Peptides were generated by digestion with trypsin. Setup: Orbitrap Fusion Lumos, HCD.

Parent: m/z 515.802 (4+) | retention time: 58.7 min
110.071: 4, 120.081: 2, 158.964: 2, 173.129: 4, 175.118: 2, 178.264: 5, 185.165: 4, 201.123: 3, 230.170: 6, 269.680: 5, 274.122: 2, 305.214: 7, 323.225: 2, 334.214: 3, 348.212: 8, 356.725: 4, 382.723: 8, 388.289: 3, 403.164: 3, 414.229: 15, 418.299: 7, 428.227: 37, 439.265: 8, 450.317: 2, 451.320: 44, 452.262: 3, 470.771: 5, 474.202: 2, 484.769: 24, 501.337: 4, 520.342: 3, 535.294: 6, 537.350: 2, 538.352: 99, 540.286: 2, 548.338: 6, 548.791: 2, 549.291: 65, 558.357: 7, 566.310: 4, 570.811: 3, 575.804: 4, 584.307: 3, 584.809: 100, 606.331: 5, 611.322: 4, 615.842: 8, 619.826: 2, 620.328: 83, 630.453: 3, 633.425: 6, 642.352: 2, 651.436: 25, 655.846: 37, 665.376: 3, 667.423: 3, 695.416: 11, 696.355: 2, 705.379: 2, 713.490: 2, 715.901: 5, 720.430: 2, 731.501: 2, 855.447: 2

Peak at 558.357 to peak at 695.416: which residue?
gap=137.059; residue=histidine (H); residue mass=137.059

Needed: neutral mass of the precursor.
With 1.00728 as the proton mass, (m/z − 1.00728) × 4 = 2059.179 Da.

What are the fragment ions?
451.320 y(1); 538.352 y(2); 269.680 y(2)^2+; 651.436 y(3); 501.337 b(2); 558.357 b(3); 695.416 b(4); 348.212 b(4)^2+; 855.447 b(5); 428.227 b(5)^2+; 484.769 b(6)^2+; 549.291 b(7)^2+; 584.809 b(8)^2+; 620.328 b(9)^2+; 655.846 b(10)^2+; 705.379 b(11)^2+; 520.342 y(2)-18; 633.425 y(3)-18; 540.286 b(7)-18^2+; 575.804 b(8)-18^2+; 611.322 b(9)-18^2+; 667.423 a(4); 173.129 LS-28 internal; 201.123 LS internal; 274.122 C(cam)L internal; 403.164 C(cam)LE internal; 474.202 C(cam)LEA internal; 110.071 Imm-H; 305.214 intact tag

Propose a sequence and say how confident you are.
(tmtpro)-PVGHC(cam)LEAAAVLSK(tmtpro), high

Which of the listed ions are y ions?
y1, y2 and y3.

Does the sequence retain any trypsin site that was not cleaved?
No site was missed.

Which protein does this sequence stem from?
Pyruvate dehydrogenase E1 component subunit beta, mitochondrial (Pdhb, Q9D051), residues 245 to 258.

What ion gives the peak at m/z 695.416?
It is b(4) at m/z 695.416: the first 4 residues (PVGH), charge 1+.